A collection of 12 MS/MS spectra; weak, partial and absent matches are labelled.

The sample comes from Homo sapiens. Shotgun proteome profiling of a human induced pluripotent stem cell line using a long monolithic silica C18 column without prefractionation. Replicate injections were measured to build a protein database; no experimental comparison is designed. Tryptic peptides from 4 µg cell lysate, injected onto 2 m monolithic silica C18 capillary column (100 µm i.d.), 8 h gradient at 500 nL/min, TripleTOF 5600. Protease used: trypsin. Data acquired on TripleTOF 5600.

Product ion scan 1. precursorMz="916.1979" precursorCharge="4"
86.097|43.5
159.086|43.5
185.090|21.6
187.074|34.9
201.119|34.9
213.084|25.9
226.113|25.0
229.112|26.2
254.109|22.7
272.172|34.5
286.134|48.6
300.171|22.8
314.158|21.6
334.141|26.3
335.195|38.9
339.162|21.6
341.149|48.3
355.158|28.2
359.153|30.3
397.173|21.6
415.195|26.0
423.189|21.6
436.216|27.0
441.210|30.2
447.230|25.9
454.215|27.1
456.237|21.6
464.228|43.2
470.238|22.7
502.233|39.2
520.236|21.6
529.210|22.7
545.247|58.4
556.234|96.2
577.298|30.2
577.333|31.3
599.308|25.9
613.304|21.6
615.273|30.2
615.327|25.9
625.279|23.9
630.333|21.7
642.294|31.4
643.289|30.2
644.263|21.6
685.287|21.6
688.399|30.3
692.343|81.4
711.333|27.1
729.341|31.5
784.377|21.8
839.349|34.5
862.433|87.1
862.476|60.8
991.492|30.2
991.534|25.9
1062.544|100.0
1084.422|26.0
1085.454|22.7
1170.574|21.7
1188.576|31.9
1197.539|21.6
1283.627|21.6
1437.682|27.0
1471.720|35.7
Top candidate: VEGFLSPQQSDPDAMNLWIPSSSLAEGIDLETSK
Probability correct: 0.60
Interpreted peaks:
  86.10 imm. L/I
  335.20 y3
  415.20 b4-H2O
  464.23 y4
  692.34 y6
  991.49 y9
  1062.54 y10
  1188.58 b11

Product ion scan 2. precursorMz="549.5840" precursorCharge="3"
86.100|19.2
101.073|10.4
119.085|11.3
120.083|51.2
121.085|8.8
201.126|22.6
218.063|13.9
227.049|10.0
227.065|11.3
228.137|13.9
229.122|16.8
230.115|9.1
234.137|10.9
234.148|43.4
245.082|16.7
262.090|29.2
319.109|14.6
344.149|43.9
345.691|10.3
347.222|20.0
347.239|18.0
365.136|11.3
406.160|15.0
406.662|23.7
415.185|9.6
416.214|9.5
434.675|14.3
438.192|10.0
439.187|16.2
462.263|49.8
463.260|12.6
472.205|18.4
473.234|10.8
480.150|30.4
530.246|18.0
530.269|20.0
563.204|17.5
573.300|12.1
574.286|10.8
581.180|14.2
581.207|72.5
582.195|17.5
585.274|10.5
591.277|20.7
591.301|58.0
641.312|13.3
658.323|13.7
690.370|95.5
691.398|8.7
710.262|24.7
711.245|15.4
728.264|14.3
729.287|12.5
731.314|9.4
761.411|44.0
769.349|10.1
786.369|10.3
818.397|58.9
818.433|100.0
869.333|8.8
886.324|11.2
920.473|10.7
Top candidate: TC(cam)GFDFTGAVEDISK
Probability correct: 0.99
Monoisotopic mass: 1645.7294 Da; Mass error: +0.5 ppm; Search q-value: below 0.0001; Residues whose order the peaks leave open: T1-C2, S14-K15
Interpreted peaks:
  86.10 imm. L/I
  120.08 imm. F
  121.09 imm. F 13C
  201.13 internal IS
  218.06 internal C(cam)G
  228.14 internal GAV
  229.12 internal VE
  230.12 internal TGA
  234.15 y2
  262.09 b2
  319.11 b3
  344.15 internal VED
  345.69 y6++
  347.22 y3
  415.19 internal AVED
  462.26 y4
  563.20 b5-H2O
  573.30 y5-H2O
  574.29 y5-NH3
  581.21 b5
  591.28 y11++
  591.30 y5
  690.37 y6
  710.26 b6-H2O
  728.26 b6
  761.41 y7
  818.43 y8
  886.32 b8

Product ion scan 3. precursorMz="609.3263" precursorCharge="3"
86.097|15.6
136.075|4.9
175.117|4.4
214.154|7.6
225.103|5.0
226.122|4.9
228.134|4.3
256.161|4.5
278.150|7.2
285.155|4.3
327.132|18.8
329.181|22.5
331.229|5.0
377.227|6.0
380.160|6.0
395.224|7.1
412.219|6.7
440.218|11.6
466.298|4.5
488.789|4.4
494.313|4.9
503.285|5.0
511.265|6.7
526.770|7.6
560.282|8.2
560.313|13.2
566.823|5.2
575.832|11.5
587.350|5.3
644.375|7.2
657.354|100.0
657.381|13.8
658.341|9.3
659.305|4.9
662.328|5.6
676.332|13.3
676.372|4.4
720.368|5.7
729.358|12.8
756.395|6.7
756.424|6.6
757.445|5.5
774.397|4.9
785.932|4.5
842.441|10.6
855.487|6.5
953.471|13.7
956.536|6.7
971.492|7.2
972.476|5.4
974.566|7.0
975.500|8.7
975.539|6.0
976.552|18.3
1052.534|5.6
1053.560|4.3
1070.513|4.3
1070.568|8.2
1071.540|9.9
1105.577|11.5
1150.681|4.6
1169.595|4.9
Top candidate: AALLSQHTC(cam)SIGGLLER
Probability correct: 0.90
Monoisotopic mass: 1824.9516 Da; Mass error: +3.0 ppm; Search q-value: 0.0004; Residues whose order the peaks leave open: S5-H7, T8-S10, G13-E16
Interpreted peaks:
  86.10 imm. L/I
  175.12 y1
  256.16 b3
  587.35 y5
  644.38 y6
  720.37 y13-H2O++
  729.36 y13++
  757.45 y7
  842.44 y15++
  1105.58 y10

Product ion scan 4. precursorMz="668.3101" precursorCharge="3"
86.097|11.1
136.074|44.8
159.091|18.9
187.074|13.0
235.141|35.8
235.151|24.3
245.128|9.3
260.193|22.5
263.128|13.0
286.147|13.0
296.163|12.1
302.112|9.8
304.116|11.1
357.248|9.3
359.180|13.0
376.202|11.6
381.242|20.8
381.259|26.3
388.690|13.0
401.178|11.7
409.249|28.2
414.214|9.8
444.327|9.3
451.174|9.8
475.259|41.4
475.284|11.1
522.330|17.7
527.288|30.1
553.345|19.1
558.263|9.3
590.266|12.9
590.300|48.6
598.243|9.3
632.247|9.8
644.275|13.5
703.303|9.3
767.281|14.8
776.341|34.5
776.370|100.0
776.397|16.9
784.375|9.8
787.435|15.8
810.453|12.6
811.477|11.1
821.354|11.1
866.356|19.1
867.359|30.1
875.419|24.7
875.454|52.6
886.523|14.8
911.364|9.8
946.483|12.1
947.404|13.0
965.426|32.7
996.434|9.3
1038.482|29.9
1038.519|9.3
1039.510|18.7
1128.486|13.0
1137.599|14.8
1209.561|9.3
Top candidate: VYASSGDGEVYVWDVNSR
Probability correct: 0.90
Monoisotopic mass: 2001.9068 Da; Mass error: +0.8 ppm; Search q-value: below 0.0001; Residues whose order the peaks leave open: V1-E9, V15-R18
Interpreted peaks:
  136.07 imm. Y
  159.09 imm. W
  187.07 internal GE
  235.14 a2
  245.13 b2-H2O
  388.69 y6++
  475.26 y4
  590.30 y5
  776.37 y6
  866.36 b9
  875.45 y7
  947.40 b10-H2O
  965.43 b10
  1128.49 b11
  1209.56 b12-H2O

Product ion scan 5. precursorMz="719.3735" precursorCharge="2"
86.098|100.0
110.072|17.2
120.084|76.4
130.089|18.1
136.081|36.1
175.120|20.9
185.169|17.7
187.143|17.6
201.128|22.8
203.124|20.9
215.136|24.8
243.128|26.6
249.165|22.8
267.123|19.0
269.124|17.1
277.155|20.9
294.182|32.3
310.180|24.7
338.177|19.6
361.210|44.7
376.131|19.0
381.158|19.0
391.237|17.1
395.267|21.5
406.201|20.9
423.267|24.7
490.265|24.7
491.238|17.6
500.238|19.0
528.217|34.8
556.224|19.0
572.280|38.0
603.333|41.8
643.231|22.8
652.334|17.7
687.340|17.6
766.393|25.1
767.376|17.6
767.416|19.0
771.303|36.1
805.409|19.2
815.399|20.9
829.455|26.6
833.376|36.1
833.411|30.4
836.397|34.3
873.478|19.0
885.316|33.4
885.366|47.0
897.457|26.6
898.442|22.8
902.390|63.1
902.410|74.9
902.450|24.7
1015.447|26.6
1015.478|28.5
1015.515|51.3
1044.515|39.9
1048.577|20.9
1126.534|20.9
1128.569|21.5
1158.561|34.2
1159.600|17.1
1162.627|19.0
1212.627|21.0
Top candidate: (pyro)-QVVILSQDSFYR
Probability correct: 0.99
Monoisotopic mass: 1436.7300 Da; Mass error: +1.7 ppm; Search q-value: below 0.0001; Residues whose order the peaks leave open: Q1-V3, S6-D8, S9-F10
Interpreted peaks:
  86.10 imm. L/I
  175.12 y1
  310.18 b3
  338.18 y2
  395.27 a4
  423.27 b4
  572.28 y4
  885.37 y7-NH3
  902.39 y7
  1015.48 y8
  1128.57 y9

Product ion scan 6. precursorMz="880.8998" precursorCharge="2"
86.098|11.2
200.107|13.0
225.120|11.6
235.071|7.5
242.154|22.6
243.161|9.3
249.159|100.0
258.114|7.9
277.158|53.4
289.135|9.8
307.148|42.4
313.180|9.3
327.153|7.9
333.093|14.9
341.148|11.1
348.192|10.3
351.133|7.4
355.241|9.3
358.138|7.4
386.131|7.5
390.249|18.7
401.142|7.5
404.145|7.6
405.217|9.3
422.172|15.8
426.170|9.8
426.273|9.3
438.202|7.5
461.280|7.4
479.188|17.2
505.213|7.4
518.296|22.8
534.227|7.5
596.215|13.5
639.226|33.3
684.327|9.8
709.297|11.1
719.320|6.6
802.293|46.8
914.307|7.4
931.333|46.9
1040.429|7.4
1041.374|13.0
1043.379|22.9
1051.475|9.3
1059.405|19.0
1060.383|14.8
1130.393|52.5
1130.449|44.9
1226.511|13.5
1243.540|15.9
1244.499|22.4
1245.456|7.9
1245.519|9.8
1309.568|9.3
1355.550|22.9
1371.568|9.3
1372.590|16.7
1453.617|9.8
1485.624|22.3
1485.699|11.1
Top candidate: YILQLAQEYC(cam)GDC(cam)K
Probability correct: 0.99
Monoisotopic mass: 1759.7909 Da; Mass error: -3.3 ppm; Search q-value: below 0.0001; Residues whose order the peaks leave open: Y1-I2, C13-K14
Interpreted peaks:
  86.10 imm. L/I
  242.15 internal LQ
  249.16 a2
  277.16 b2
  289.14 y2-H2O
  307.15 y2
  422.17 y3
  426.27 internal LQLA
  479.19 y4
  518.30 b4
  639.23 y5
  802.29 y6
  914.31 y7-NH3
  931.33 y7
  1041.37 y8-H2O
  1059.41 y8
  1130.45 y9
  1226.51 y10-NH3
  1243.54 y10
  1371.57 y11

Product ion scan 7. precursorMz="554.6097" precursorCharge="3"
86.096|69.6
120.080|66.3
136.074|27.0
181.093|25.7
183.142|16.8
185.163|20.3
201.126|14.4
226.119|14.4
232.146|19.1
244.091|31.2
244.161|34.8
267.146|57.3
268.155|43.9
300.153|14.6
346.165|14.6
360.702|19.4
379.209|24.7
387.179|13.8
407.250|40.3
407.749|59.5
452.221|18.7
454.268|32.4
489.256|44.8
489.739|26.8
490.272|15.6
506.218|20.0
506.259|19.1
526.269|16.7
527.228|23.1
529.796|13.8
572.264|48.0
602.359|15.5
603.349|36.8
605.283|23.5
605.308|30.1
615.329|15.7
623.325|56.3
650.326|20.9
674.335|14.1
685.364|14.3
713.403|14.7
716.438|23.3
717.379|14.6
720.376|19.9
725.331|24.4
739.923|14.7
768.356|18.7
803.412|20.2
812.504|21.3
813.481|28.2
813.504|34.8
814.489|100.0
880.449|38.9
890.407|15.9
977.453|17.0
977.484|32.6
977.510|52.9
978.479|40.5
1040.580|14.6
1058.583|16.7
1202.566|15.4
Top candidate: EGGSAGLIPSQFLEEK
Probability correct: 0.75
Interpreted peaks:
  86.10 imm. L/I
  120.08 imm. F
  244.09 b3
  489.26 y8++
  572.26 b7
  685.36 b8
  880.45 y7
  977.48 y8

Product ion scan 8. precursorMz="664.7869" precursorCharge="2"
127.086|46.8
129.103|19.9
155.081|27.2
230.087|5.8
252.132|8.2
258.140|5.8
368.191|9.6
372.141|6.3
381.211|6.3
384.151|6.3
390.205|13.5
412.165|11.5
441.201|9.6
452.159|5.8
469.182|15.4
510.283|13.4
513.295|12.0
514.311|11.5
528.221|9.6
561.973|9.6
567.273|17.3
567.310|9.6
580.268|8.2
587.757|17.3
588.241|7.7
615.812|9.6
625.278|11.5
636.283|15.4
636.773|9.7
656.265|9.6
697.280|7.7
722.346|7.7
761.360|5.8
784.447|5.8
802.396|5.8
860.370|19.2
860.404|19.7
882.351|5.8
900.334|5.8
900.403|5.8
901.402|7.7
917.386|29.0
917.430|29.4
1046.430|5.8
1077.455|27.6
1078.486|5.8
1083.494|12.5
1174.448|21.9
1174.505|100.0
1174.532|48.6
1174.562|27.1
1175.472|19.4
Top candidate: GPPC(cam)GPVNC(cam)NEK
Probability correct: 0.99
Monoisotopic mass: 1327.5649 Da; Mass error: -4.3 ppm; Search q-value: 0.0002; Residues whose order the peaks leave open: P6-C9, N10-K12
Interpreted peaks:
  127.09 a2
  129.10 y1-H2O
  155.08 b2
  252.13 b3
  258.14 y2-H2O
  390.21 y3
  412.17 b4
  469.18 b5
  587.76 y10++
  625.28 internal PC(cam)GPVN
  636.28 y11++
  656.27 prec-NH3++
  761.36 b8-H2O
  860.40 y7
  900.40 y8-NH3
  917.43 y8
  1077.46 y9
  1174.51 y10

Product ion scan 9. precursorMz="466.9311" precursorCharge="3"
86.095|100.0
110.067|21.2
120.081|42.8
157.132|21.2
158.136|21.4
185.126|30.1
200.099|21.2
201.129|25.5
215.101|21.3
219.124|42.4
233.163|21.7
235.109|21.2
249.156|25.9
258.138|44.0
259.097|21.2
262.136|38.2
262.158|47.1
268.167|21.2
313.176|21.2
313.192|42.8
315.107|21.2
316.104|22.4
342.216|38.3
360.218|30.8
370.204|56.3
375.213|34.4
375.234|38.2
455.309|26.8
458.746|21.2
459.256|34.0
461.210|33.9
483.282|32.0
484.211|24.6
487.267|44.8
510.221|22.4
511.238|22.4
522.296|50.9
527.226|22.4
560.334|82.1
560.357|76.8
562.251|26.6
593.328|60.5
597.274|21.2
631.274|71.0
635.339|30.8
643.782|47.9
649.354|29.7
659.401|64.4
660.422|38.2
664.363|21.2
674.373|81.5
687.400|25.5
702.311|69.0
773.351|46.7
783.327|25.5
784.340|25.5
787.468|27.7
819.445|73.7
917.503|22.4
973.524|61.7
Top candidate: IAGAIGPC(cam)VSLNVK
Probability correct: 0.99
Monoisotopic mass: 1397.7701 Da; Mass error: +1.0 ppm; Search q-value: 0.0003; Residues whose order the peaks leave open: I1-A2, G3-A4, S10-L11, N12-K14
Interpreted peaks:
  86.10 imm. L/I
  157.13 a2
  185.13 b2
  313.19 b4
  315.11 internal GPC(cam)
  360.22 y3
  458.75 y8++
  483.28 b6
  487.27 y9++
  560.33 y5
  659.40 y6
  819.45 y7
  973.52 y9

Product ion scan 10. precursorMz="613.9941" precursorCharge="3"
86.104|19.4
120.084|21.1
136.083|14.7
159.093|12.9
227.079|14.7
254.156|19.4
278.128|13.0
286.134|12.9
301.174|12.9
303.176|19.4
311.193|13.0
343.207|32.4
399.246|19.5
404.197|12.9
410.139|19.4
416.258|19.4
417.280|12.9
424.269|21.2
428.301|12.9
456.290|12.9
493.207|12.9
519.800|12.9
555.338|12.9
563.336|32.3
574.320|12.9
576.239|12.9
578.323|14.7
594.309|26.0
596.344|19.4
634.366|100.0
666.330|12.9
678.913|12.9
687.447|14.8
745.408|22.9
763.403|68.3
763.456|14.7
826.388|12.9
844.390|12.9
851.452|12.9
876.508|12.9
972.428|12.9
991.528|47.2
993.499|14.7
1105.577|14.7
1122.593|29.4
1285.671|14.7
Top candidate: VAISAIYMDLEAFLQR
Probability correct: 0.90
Monoisotopic mass: 1838.9601 Da; Mass error: +0.2 ppm; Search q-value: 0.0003; Residues whose order the peaks leave open: V1-M8, Q15-R16
Interpreted peaks:
  303.18 y2
  410.14 internal YMD
  416.26 y3
  563.34 y4
  634.37 y5
  745.41 y6-H2O
  763.40 y6
  876.51 y7
  991.53 y8

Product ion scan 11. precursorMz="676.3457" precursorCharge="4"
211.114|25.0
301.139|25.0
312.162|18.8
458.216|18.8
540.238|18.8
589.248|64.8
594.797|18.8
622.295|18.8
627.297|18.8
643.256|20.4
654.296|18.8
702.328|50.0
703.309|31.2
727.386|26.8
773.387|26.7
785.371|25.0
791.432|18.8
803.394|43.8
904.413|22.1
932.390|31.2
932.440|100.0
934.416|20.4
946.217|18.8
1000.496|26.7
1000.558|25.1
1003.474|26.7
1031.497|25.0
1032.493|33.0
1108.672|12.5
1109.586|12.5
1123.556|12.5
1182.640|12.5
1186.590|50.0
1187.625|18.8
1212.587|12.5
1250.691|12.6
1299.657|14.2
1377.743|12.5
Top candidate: ARDMDLTEVITGTLWNLSSHDSIK
Probability correct: 0.90
Monoisotopic mass: 2701.3381 Da; Mass error: +5.8 ppm; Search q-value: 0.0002; Residues whose order the peaks leave open: A1-D5, T7-V9, I10-T13, N16-L17, S18-K24
Interpreted peaks:
  589.25 b5
  702.33 b6
  773.39 y7
  785.37 b7-H2O
  1000.50 y9
  1031.50 b9
  1186.59 y10
  1299.66 y11

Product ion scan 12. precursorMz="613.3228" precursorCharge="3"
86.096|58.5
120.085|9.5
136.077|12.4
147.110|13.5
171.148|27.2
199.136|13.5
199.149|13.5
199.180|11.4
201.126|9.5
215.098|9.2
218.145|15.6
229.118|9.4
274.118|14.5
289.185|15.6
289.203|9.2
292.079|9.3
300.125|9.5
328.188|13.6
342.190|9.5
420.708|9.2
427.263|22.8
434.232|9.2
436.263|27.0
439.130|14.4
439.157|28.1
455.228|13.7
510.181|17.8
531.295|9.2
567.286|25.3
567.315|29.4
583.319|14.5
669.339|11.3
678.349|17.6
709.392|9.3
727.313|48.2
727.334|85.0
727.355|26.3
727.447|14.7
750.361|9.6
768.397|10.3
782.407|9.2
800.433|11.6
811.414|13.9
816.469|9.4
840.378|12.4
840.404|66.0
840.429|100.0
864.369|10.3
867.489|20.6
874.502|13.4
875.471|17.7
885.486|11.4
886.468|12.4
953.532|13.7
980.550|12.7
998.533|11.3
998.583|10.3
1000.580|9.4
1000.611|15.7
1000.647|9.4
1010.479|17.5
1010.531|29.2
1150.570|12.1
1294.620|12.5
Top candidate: VVLDVGSGTGILC(cam)MFAAK
Probability correct: 0.90
Monoisotopic mass: 1836.9478 Da; Mass error: -0.7 ppm; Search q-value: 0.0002; Residues whose order the peaks leave open: V1-D4, V5-T9, G10-I11
Interpreted peaks:
  86.10 imm. L/I
  147.11 y1
  171.15 a2
  201.13 y2-NH3
  289.19 y3
  328.19 internal VLD
  420.71 y7++
  427.26 b4
  436.26 y4
  510.18 internal C(cam)MFA
  567.29 y5
  709.39 b8-H2O
  727.33 y6
  811.41 y16-H2O++
  840.40 y7
  980.55 b11-H2O
  998.53 b11
  1010.53 y9
  1150.57 y11-H2O
  1294.62 y13-H2O